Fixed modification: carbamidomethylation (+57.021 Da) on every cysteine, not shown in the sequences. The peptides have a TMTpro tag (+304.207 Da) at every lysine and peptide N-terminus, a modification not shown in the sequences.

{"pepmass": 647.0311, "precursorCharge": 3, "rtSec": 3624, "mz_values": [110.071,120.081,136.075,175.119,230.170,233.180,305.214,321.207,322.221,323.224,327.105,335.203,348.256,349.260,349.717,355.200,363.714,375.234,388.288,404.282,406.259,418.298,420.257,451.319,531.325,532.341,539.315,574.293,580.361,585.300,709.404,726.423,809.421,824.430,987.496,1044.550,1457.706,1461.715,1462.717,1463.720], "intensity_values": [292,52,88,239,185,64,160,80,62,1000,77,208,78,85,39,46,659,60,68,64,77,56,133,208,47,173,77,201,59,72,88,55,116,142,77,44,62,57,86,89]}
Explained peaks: 451.319 (y1 +K) | 580.361 (y2 +E) | 709.404 (y3 +E) | 824.430 (y4 +D) | 987.496 (y5 +Y) | 418.298 (b1 +I) | 532.341 (b2 +N) | 335.203 (b3^2 +H) | 726.423 (b4 +G) | 363.714 (b4^2) | 420.257 (b5^2 +I) | 110.071 (H immonium) | 136.075 (Y immonium) | 305.214 (cleaved tag)
Best hit: INHGILYDEEK
Confidence: confident
Formula: C75[13C]14H141N17[15N]4O26; Theoretical neutral mass: 1938.0708 Da; Mass error: +0.4 ppm; Intensity explained: 43%; Cleavages seen: 10 of 10; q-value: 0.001; Stretches of unproven order: none

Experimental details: organism=Homo sapiens. The proteins underwent trypsin digestion. Instrument: Orbitrap Exploris 480; fragmentation: HCD.